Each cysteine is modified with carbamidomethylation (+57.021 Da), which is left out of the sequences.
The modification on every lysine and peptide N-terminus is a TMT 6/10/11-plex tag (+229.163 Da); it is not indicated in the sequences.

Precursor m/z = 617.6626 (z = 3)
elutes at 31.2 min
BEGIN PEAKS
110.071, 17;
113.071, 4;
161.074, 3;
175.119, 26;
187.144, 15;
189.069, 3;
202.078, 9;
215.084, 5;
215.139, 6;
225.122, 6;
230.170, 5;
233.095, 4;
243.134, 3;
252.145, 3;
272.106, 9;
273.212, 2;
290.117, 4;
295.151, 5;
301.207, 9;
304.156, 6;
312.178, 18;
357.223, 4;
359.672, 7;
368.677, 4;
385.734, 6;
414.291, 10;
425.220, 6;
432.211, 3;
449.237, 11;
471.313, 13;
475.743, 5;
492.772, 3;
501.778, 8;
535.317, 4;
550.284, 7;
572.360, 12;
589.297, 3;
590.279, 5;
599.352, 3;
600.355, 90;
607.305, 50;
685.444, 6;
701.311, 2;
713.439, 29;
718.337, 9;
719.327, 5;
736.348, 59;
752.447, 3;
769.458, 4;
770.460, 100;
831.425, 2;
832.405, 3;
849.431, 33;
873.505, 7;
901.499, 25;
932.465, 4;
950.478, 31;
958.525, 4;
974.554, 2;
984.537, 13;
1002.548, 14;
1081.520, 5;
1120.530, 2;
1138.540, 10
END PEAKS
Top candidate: ALGELGMTLEGTHHR - almost certain
PTMs: only the fixed ones; Error: -0.6 ppm; Explained intensity: 93%; Bond coverage: 14 of 14
Fragment ions:
| m/z | ion |
|---|---|
| 110.071 | imm(H) |
| 161.074 | GM-CO internal |
| 175.119 | y1 |
| 187.144 | TL-CO internal |
| 189.069 | GM internal |
| 215.084 | MT-H2O internal |
| 215.139 | TL internal |
| 225.122 | y3^2 |
| 230.170 | whole tag |
| 233.095 | MT internal |
| 243.134 | EL internal |
| 272.106 | GMT-H2O internal |
| 273.212 | a1 |
| 290.117 | GMT internal |
| 295.151 | y2-NH3 |
| 301.207 | b1 |
| 304.156 | y5^2 |
| 312.178 | y2 |
| 359.672 | y6-H2O^2 |
| 368.677 | y6^2 |
| 414.291 | b2 |
| 425.220 | y7^2 |
| 432.211 | y3-NH3 |
| 449.237 | y3 |
| 471.313 | b3 |
| 475.743 | y8^2 |
| 550.284 | y4 |
| 572.360 | a4 |
| 589.297 | y5-H2O |
| 590.279 | y5-NH3 |
| 600.355 | b4 |
| 607.305 | y5 |
| 685.444 | a5 |
| 713.439 | b5 |
| 718.337 | y6-H2O |
| 719.327 | y6-NH3 |
| 736.348 | y6 |
| 752.447 | b6-H2O |
| 770.460 | b6 |
| 831.425 | y7-H2O |
| 832.405 | y7-NH3 |
| 849.431 | y7 |
| 873.505 | a7 |
| 901.499 | b7 |
| 932.465 | y8-H2O |
| 950.478 | y8 |
| 974.554 | a8 |
| 984.537 | b8-H2O |
| 1002.548 | b8 |
| 1081.520 | y9 |
| 1120.530 | y10-H2O |
| 1138.540 | y10 |

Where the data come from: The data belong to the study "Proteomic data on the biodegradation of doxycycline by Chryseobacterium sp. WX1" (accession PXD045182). The biological source of the sample is Chryseobacterium sp. P567. Sample conditions: strain: WX1; material: cells; time: 24 h; medium: doxycycline degradation medium. The peptides come from proteins digested with trypsin. MS/MS on Orbitrap Exploris 480, fragmentation by HCD.